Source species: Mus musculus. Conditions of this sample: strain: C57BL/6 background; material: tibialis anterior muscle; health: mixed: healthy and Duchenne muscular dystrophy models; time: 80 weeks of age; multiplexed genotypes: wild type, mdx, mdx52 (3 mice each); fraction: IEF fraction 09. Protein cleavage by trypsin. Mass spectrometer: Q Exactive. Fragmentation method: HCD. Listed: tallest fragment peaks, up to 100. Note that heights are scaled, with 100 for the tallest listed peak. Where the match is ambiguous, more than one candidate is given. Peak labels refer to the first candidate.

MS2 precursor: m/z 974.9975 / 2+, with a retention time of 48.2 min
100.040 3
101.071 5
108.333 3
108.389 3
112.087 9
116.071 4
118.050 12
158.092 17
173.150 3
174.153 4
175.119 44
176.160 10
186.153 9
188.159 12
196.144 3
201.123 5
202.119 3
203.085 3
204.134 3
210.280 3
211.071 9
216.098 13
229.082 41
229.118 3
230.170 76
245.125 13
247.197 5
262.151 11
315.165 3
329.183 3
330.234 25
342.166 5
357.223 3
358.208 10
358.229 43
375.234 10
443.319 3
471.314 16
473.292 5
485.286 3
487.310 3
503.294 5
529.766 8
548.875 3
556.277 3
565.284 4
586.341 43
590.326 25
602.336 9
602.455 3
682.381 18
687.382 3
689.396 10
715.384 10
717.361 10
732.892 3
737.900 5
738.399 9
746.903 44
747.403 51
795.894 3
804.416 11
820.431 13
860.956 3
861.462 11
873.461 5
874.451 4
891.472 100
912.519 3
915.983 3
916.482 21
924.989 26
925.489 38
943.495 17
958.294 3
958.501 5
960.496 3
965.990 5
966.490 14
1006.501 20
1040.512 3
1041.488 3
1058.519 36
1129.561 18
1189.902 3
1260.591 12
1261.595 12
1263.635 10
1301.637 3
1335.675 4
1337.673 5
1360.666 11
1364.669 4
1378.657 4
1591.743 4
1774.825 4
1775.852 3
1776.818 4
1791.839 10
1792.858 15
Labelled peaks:
ion	m/z
y1 +R	175.12
y2 +S	262.15
y3 +L	375.23
y4 +Q	503.29
y5 +S	590.33
y6 +V	689.40
y7 +M	820.43
y8 +A	891.47
y9 +D	1006.50
b1 +[TMT6plex]-Q	358.23
b2 +L	471.31
b3 +D	586.34
b4 +E	715.38
b5 +K[Succinyl]	943.50
b6 +D	1058.52
b7 +A	1129.56
b7^2	565.28
b8 +M	1260.59
y1-NH3	158.09
y2-NH3	245.13
y3-H2O	357.22
y3-NH3	358.21
y4-H2O	485.29
y8-H2O	873.46
y8-NH3	874.45
b5-H2O	925.49
b6-H2O	1040.51
b6-NH3	1041.49
b7-H2O^2	556.28
a1	330.23
a2	443.32
parent-H2O^2	965.99
parent-NH3^2	966.49
int LS	201.12
int AM	203.09
int SQ	216.10
int LD	229.12
int VSQ	315.17
int SQL	329.18
imm(Q)	101.07
imm(R-NH3)	112.09
cleaved tag	230.17
b8 isotope	1261.60
Best hit: [TMT6plex]-QLDEK[Succinyl]DAMVSQLSR [high]
Modified residues: a TMT 6/10/11-plex tag on the N-terminus and succinylation on K5 | Explained intensity: 60% | Bond coverage: 13 of 13 | Protein: Myosin-4 (Myh4, Q5SX39) | Location: 1294-1307 | Taxon: Mus musculus | Precursor neutral mass: 1947.980 Da | Order not shown by the fragments: none